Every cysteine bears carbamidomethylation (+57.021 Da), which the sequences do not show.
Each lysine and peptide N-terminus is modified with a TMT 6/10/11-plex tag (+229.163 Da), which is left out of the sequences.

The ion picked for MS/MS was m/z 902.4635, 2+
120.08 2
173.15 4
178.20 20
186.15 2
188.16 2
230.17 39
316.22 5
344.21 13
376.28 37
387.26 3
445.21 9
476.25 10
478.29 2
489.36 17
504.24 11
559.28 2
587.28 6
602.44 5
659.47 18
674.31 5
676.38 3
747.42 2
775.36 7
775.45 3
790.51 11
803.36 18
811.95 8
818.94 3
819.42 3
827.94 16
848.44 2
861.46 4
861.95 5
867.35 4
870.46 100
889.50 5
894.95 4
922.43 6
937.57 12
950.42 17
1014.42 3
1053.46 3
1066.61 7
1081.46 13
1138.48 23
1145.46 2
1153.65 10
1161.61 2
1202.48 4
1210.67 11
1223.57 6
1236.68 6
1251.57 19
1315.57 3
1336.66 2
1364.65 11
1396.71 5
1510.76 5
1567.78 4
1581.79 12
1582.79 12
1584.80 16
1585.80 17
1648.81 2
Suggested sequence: NCM[+15.9949]SEFMGLIK
Reliability: 99%
Alternative assignments: none
Theoretical neutral mass: 1802.9135 Da
Taxon: Mus musculus
Residues the ladder does not order: none
Peak assignments:
mz,ion
376.28,y1+
489.36,y2+
602.44,y3+
659.47,y4+
790.51,y5+
937.57,y6+
1066.61,y7+
1153.65,y8+
344.21,b1+
504.24,b2+
867.35,b5+
1014.42,b6+
1145.46,b7+
1202.48,b8+
1315.57,b9+
1236.68,y9-CH4SO+
1396.71,y10-CH4SO+
587.28,b3-CH4SO+
674.31,b4-CH4SO+
803.36,b5-CH4SO+
950.42,b6-CH4SO+
1081.46,b7-CH4SO+
1138.48,b8-CH4SO+
1251.57,b9-CH4SO+
1364.65,b10-CH4SO+
316.22,a1+
476.25,a2+
870.46,precursor-CH4SO++
120.08,Imm-F
230.17,tag ion

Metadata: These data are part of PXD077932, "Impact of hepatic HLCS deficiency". Sample species: Mus musculus. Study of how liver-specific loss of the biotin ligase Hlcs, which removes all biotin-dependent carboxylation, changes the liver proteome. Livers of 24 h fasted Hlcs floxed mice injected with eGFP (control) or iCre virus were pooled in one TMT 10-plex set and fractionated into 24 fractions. Sample details: run type: fraction series; material: liver; genotype: Hlcs floxed; time: 24 h fasted; tmt mix: eGFP-injected control and iCre-injected Hlcs liver knockout; fraction: 7. Protein digestion was performed with trypsin. Fragmentation: HCD; instrument: Orbitrap Fusion Lumos.